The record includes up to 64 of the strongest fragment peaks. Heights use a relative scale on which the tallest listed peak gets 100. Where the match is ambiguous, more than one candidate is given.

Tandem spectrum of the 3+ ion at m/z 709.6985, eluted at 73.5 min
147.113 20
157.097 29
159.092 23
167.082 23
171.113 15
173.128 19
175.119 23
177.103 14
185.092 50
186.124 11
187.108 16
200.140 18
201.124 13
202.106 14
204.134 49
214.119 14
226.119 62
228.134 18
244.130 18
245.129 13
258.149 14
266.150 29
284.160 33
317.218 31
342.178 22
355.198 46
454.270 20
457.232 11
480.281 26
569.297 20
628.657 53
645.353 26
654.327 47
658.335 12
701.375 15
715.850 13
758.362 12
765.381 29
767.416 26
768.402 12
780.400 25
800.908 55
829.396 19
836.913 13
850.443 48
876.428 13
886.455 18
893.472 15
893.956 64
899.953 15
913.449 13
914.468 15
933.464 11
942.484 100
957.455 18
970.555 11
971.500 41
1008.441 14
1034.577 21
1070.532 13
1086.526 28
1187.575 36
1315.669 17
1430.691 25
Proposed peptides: {"GSVPSVAVDKTDGFLC[+71.0371]YLGK": "90%"}
PTMs: propionamide on C16
Monoisotopic mass: 2126.0718 Da
Precursor error: +0.9 ppm
Intensity explained: 68%
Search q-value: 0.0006
Protein match: C-CAP/cofactor C-like domain-containing protein (Esi_0124_0040, D7FIY2)
Protein positions: 366-385
Precursor neutral mass: 2126.074 Da
Residues the ladder does not order: G1-V3
Peaks accounted for: 942.48 y17²⁺, 893.96 y16²⁺, 226.12 b3-H2O, 800.91 y14²⁺, 628.66 y17³⁺, 185.09 internal PS, 204.13 y2, 850.44 y15²⁺, 654.33 y5, 355.20 internal PSVA, 971.50 y8, 1187.58 y10, 284.16 internal SVP, 317.22 y3, 157.10 internal PS-CO, 266.15 internal SVP-H2O, 765.38 y13²⁺, 1086.53 y9, 480.28 y4, 767.42 y6, 1430.69 y12, 167.08 internal PS-H2O, 147.11 y1, 569.30 internal PSVAVD, 244.13 b3, 1315.67 y11, 187.11 y2-NH3, 171.11 internal VA, 914.47 y7, 715.85 y12²⁺, 658.34 y11²⁺, 933.46 y17-H2O²⁺, 186.12 y2-H2O

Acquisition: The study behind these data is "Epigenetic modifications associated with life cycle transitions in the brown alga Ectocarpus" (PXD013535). The analysed material came from Ectocarpus siliculosus. Conditions of this sample: strain: Ec32; material: histones from isolated nuclei; extract: acid-extracted histones, SDS-PAGE gel band, protease digest. The peptides come from proteins digested with trypsin. Acquisition details: instrument Q Exactive HF-X, fragmentation HCD.